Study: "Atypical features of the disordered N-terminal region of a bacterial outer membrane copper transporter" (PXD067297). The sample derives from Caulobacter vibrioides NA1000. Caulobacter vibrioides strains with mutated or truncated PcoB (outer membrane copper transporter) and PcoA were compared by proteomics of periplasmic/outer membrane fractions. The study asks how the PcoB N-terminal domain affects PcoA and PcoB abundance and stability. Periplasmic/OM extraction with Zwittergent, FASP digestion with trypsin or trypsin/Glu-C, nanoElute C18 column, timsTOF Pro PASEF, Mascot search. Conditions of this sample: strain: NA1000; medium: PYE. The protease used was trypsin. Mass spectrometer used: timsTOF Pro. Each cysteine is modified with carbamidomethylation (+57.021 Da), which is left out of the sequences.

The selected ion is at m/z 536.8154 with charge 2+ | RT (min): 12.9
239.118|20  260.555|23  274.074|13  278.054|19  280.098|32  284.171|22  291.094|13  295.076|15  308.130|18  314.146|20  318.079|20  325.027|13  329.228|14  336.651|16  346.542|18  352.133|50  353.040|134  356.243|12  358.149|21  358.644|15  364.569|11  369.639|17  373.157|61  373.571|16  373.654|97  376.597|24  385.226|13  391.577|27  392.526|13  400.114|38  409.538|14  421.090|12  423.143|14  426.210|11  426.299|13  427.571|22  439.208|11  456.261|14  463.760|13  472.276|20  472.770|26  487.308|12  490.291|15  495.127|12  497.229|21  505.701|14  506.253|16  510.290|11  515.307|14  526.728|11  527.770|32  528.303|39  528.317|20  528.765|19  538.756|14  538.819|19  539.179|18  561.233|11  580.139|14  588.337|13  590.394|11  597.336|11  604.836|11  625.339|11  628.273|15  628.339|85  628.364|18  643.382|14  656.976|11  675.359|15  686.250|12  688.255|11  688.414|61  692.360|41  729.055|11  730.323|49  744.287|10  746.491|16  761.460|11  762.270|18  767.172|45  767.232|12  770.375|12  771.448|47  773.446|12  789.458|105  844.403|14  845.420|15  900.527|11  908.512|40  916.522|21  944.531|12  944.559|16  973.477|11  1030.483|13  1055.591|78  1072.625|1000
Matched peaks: 284.171 y2, 385.226 y3, 456.261 y4, 916.522 y8, 688.414 b6, 789.458 b7, 463.760 b8^2, 771.448 b7-H2O, 908.512 b8-H2O, 329.228 a3, 761.460 a7, 528.303 p-NH3^2, 1072.625 p
Proposed sequence: RTVIFATHK
Confidence: probable, 90%
Modified residues: none; Molecular formula: C49H81N15O12; Theoretical neutral mass: 1071.6189 Da; Backbone bonds with an ion: 5 of 8; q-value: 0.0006; Species: Caulobacter vibrioides; Measured neutral mass: 1071.616 Da; Order not fixed by the main ion series: T2-F5